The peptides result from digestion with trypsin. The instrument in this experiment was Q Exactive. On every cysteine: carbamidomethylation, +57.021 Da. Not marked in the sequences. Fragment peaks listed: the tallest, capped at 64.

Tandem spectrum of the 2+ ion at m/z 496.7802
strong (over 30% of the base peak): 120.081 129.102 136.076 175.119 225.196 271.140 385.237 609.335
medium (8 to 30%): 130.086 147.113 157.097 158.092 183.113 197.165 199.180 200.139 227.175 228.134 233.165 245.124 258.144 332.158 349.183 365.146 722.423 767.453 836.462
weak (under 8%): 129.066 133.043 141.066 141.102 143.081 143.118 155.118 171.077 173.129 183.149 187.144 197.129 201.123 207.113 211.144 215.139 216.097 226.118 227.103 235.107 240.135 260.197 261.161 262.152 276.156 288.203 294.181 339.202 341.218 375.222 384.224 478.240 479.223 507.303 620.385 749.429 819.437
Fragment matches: 175.119 -> y(1) +R, 262.152 -> y(2) +S, 349.183 -> y(3) +S, 609.335 -> y(5) +LF, 722.423 -> y(6) +L, 836.462 -> y(7) +N, 157.097 -> b(2) +GV, 271.140 -> b(3) +N, 384.224 -> b(4) +L, 158.092 -> y(1)-NH3, 245.124 -> y(2)-NH3, 332.158 -> y(3)-NH3, 478.240 -> y(4)-H2O, 479.223 -> y(4)-NH3, 819.437 -> y(7)-NH3, 129.102 -> a(2), 199.180 -> internal-LL-CO, 200.139 -> internal-NL-CO, 207.113 -> internal-FS-CO, 227.175 -> internal-LL, 228.134 -> internal-NL, 233.165 -> internal-LF-CO, 235.107 -> internal-FS, 261.161 -> internal-LF, 341.218 -> internal-NLL, 120.081 -> imm F
Proposed peptides:
1. GVNLLFSSR: secure
PTMs: none
Monoisotopic mass: 991.5451 Da
Precursor error: +0.8 ppm
Matched intensity: 60%
Backbone bonds with an ion: 6 of 8
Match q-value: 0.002
Termini: one end was not made by the enzyme